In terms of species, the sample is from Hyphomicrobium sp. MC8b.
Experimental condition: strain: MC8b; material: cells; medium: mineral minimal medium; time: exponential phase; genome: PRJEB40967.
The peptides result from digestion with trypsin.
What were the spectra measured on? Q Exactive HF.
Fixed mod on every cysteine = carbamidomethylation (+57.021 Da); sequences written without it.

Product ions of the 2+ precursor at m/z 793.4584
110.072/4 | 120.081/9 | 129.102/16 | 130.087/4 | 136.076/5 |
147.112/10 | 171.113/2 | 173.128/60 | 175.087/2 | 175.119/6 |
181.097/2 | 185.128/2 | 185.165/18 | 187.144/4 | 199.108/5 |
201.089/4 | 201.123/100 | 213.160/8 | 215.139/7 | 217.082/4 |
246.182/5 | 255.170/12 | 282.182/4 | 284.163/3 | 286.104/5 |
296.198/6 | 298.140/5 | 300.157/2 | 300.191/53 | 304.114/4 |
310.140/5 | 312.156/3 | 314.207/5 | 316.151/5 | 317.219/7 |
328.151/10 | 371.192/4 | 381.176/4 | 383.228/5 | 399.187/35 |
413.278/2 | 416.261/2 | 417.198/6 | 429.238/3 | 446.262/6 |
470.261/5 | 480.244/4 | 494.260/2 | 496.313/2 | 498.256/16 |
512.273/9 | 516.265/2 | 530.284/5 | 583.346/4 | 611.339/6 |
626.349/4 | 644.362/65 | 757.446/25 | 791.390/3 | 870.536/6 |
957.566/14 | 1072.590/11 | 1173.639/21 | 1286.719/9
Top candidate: SLVITDSILPTEAVK
ID confidence: firm
Mass error: +3.0 ppm | Explained intensity: 87% | Cleavages seen: 12 of 14 | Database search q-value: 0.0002 | Measured neutral mass: 1584.902 Da
What each peak is: y(1) at 147.11 | y(2) at 246.18 | y(3) at 317.22 | y(4) at 446.26 | y(6) at 644.36 | y(7) at 757.45 | y(8) at 870.54 | y(9) at 957.57 | y(10) at 1072.59 | y(11) at 1173.64 | y(12) at 1286.72 | b(2) at 201.12 | b(3) at 300.19 | b(4) at 413.28 | y(1)-H2O at 129.10 | y(1)-NH3 at 130.09 | y(4)-NH3 at 429.24 | y(5)-NH3 at 530.28 | y(6)-H2O at 626.35 | b(3)-H2O at 282.18 | b(5)-H2O at 496.31 | b(6)-H2O at 611.34 | a(2) at 173.13 | AV internal at 171.11 | PT-H2O internal at 181.10 | LV-CO internal at 185.17 | IT-CO internal at 187.14 | PT internal at 199.11 | EA internal at 201.09 | LV internal at 213.16 | IT internal at 215.14 | TD internal at 217.08 | TDS-H2O internal at 286.10 | VIT-H2O internal at 296.20 | DSI-H2O internal at 298.14 | EAV internal at 300.16 | TDS internal at 304.11 | PTE-H2O internal at 310.14 | VIT internal at 314.21 | DSI internal at 316.15 | PTE internal at 328.15 | PTEA internal at 399.19 | ITDS internal at 417.20 | PTEAV internal at 498.26